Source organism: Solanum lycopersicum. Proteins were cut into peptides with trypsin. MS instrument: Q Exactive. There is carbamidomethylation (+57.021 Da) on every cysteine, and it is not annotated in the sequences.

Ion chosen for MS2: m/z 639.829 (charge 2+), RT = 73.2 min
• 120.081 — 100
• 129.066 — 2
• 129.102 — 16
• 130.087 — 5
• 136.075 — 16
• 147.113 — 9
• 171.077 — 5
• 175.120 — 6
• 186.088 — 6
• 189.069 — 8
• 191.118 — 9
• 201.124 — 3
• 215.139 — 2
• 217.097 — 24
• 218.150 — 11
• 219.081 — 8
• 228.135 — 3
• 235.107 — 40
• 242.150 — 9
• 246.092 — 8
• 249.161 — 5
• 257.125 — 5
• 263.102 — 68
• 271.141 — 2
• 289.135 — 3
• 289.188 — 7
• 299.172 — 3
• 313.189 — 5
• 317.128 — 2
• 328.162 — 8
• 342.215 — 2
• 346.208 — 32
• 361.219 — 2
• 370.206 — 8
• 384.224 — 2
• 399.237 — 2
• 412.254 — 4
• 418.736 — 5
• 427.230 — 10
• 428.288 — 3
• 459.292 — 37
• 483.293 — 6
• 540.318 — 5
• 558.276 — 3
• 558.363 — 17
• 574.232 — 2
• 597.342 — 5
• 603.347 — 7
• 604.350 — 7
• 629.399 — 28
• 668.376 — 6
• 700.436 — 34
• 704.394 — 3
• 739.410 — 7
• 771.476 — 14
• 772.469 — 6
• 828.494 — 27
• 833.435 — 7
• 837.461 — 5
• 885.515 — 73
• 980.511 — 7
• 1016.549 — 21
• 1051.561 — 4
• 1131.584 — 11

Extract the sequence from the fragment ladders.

A precursor at m/z 639.829 with charge 2+ means a neutral mass of 1277.643 Da.

The y ladder begins at 19.018 (water plus a proton) and is read from the C-terminus:
y1 147.113: +128.095 = K
y2 218.150: +71.037 = A
y3 289.188: +71.038 = A
y4 346.208: +57.020 = G
y5 459.292: +113.084 = L/I
y6 558.363: +99.071 = V
y7 629.399: +71.036 = A
y8 700.436: +71.037 = A
y9 771.476: +71.040 = A
y10 828.494: +57.018 = G
y11 885.515: +57.021 = G
y12 1016.549: +131.034 = M
y13 1131.584: +115.035 = D
From the last y ion up to MH+: 147.07 = F

Result: FDMGGAAAVLGAAK, 1277.644 Da (calculated). Note that the steps do not separate L from I.

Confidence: firm
Fragment assignments:
120.081,imm F
129.066,int(GA)
129.102,y1-H2O+
130.087,y1-NH3+
147.113,y1+
186.088,int(GGA)
189.069,int(MG)
201.124,y2-NH3+
218.150,y2+
235.107,a2+
242.150,int(AAV)
246.092,int(MGG)
257.125,int(GGAA)
263.102,b2+
271.141,int(GAAA)
289.188,y3+
313.189,int(AAAV)
317.128,int(MGGA)
346.208,y4+
459.292,y5+
558.363,y6+
629.399,y7+
700.436,y8+
771.476,y9+
828.494,y10+
885.515,y11+
1016.549,y12+
1131.584,y13+